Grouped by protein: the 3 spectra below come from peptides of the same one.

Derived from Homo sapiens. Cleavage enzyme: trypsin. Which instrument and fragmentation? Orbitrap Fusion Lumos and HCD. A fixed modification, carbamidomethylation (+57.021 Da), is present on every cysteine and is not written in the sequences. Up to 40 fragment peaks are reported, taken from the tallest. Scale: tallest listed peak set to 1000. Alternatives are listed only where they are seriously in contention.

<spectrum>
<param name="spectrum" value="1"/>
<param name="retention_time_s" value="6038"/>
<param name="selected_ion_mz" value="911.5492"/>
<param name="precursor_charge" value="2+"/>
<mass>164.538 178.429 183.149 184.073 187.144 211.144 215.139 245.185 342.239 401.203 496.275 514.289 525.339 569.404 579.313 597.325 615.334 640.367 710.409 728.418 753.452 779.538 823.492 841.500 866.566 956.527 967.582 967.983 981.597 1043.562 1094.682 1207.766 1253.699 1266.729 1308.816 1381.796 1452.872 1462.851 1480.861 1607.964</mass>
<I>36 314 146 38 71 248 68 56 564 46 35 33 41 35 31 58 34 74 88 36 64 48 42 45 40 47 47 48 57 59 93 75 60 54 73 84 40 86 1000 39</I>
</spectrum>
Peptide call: TLADLTLLDSPIKVPLL
Match confidence: 99%
Ion assignments:
y2 245.19
y3 342.24
y5 569.40
y7 779.54
y8 866.57
y9 981.60
y10 1094.68
y11 1207.77
y12 1308.82
y15 1607.96
b2 215.14
b4 401.20
b5 514.29
b6 615.33
b7 728.42
b8 841.50
b9 956.53
b10 1043.56
b12 1253.70
b13 1381.80
b14 1480.86
b5-18 496.28
b6-18 597.33
b7-18 710.41
b8-18 823.49
b14-18 1462.85
a2 187.14
a14 1452.87
internal-PI-28 183.15
internal-PI 211.14

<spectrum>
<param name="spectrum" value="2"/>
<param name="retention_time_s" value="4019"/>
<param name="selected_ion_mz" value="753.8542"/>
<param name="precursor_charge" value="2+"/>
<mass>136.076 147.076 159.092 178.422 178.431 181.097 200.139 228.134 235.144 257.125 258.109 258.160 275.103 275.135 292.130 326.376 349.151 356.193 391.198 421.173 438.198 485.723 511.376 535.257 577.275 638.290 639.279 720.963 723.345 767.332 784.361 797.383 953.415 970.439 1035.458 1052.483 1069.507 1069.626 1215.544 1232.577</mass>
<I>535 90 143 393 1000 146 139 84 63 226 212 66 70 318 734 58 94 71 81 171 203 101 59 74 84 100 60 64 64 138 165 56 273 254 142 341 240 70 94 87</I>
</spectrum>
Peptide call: NLQNNAEWVYQGA
Match confidence: 99%
Ion assignments:
y2 147.08
y3 275.14
y4 438.20
y6 723.35
b2 228.13
b3 356.19
b7 784.36
b8 970.44
b9 1069.51
b10 1232.58
y3-18 257.13
y3-17 258.11
y4-17 421.17
b6-17 638.29
b7-17 767.33
b8-17 953.42
b9-17 1052.48
b10-17 1215.54
a2 200.14
internal-YQ 292.13
internal-YQG 349.15
internal-VYQ 391.20
internal-WVYQ 577.28
imm. Y 136.08
imm. W 159.09

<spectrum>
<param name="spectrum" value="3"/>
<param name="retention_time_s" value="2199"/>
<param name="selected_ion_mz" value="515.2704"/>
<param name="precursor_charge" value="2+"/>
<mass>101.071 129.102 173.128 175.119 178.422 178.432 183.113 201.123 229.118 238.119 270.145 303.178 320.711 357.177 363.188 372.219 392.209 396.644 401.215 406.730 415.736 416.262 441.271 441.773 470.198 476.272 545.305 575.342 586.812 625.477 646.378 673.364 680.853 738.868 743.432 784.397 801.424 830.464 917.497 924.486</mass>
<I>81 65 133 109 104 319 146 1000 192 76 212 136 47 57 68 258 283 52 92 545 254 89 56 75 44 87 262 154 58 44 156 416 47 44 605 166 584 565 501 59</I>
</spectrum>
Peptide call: DIQQELQR
Match confidence: 99%
Ion assignments:
y1 175.12
y2 303.18
y3 416.26
y4 545.31
y5 673.36
y6 801.42
y6^2 401.22
b2 229.12
b3 357.18
y6-17 784.40
y6-18^2 392.21
a2 201.12
imm. Q 101.07

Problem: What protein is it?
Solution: Apolipoprotein B-100 (APOB, P04114).